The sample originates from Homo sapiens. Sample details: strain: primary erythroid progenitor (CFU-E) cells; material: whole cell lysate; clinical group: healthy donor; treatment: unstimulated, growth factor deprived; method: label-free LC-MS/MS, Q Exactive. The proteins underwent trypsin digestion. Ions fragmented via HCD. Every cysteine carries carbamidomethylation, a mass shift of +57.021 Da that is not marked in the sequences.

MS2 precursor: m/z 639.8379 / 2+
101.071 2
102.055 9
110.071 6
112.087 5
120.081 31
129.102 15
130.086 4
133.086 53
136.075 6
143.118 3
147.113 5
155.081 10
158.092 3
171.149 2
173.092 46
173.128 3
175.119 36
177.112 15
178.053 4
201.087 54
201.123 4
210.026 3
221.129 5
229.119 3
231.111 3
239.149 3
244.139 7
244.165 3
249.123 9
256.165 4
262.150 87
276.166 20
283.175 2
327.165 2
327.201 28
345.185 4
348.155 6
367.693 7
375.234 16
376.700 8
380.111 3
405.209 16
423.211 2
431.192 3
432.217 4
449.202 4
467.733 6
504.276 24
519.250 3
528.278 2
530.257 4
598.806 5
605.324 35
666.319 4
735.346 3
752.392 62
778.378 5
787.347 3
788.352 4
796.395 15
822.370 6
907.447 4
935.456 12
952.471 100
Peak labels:
175.119: y1 +R
276.166: y2 +T
405.209: y3 +E
504.276: y4 +V
605.324: y5 +T
752.392: y6 +F
376.700: y6 2+
952.471: y8 +AE
158.092: y1-NH3
367.693: y6-H2O 2+
432.217: y7-H2O 2+
467.733: y8-H2O 2+
143.118: a1
173.092: int. AE-CO
173.128: int. TV-CO
201.087: int. AE
201.123: int. TV
221.129: int. FT-CO
229.119: int. VE
231.111: int. FT-H2O
249.123: int. FT
348.155: int. AEF
449.202: int. AEFT
102.055: imm E
112.087: imm R-NH3
120.081: imm F
Suggested sequence: (+42.01)-KRAEFTVETR, 0.90
PTMs: acetylation on the N-terminus | Calculated monoisotopic mass: 1277.6728 Da | Precursor error: -9.0 ppm | Intensity explained: 58% | Bonds covered: 7 of 9 | Protein: Filamin-A (FLNA, P21333) | Position in protein: 300-309 | Measured neutral mass: 1277.661 Da | Order not shown by the fragments: K1-R2, A3-E4